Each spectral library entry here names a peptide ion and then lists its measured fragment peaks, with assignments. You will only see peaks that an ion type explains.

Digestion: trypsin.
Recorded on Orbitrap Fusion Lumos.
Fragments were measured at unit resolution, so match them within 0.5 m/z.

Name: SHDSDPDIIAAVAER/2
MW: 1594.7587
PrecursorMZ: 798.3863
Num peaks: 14
110.1 26 H immonium
175.2 39 y1
197.2 21 a2
225.1 82 b2
340.2 43 b3
358.2 94 y3-NH3
427.2 17 b4
542.2 53 b5
616.4 29 y6
729.4 18 y7
789.5 23 parent-H2O^2+
842.6 30 y8
1054.6 100 y10
1256.7 18 y12
Assignment confidence: 0.99

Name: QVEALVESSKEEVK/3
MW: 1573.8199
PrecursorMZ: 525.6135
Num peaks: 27
129.3 31 y1-H2O
147.2 31 y1
200.3 33 a2
211.2 24 b2-NH3
228.2 14 b2 or y2-H2O
229.3 15 y2-NH3
246.2 39 y2
403.8 27 y7^2+
410.3 25 b4-H2O
411.2 28 b4-NH3
468.4 40 y8^2+
504.4 15 y4
517.9 68 y9^2+
519.7 100 parent-H2O^3+
523.3 41 b5-H2O
574.5 41 y10^2+
609.9 40 y11^2+
622.4 20 b6-H2O
656.4 17 b12-H2O^2+
665.4 26 b12^2+ or y12-H2O^2+
674.5 37 y12^2+
719.5 18 y6
789.5 15 y7-NH3
806.5 70 y7
807.5 28 y7 isotope
935.5 53 y8
1034.6 22 y9
Assignment confidence: 0.99